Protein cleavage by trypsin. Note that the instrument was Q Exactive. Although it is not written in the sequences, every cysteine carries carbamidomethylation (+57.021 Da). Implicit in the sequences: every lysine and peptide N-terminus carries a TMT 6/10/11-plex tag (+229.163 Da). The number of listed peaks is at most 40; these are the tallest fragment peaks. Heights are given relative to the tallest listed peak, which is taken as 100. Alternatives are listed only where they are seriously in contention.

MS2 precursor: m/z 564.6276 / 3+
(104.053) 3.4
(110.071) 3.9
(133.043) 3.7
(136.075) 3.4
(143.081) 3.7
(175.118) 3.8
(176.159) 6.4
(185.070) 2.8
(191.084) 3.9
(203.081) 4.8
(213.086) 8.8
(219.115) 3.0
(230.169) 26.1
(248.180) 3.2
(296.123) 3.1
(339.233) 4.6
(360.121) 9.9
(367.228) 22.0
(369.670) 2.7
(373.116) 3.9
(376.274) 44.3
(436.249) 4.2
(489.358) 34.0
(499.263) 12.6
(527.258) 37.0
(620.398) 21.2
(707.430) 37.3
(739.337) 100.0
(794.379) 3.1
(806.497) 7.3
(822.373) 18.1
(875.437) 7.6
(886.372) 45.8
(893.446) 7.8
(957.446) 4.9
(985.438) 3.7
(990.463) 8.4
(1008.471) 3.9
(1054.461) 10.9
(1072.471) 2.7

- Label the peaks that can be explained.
  376.274 = y1; 489.358 = y2; 620.398 = y3; 707.430 = y4; 806.497 = y5; 367.228 = b1; 527.258 = b2; 739.337 = b4; 886.372 = b5; 985.438 = b6; 1072.471 = b7; 822.373 = b5-CH4SO; 1008.471 = b7-CH4SO; 1054.461 = b7-H2O; 339.233 = a1; 499.263 = a2; 957.446 = a6; 213.086 = int PD; 360.121 = int PDM[Oxidation]; 373.116 = int CPD; 104.053 = Imm-M; 110.071 = Imm-H; 133.043 = Imm-C(cam); 230.169 = tag ion

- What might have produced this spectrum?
  HCPDM[Oxidation]VSMIK [very high]

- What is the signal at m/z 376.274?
  That peak, m/z 376.274, is y1: the last residue (K), charge 1+.

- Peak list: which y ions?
  y1, y2, y3, y4 and y5.

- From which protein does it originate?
  glutaryl-CoA dehydrogenase (ETF) (NEMVEDRAFT_v1g159736, A7RKC0), residues 297 to 306.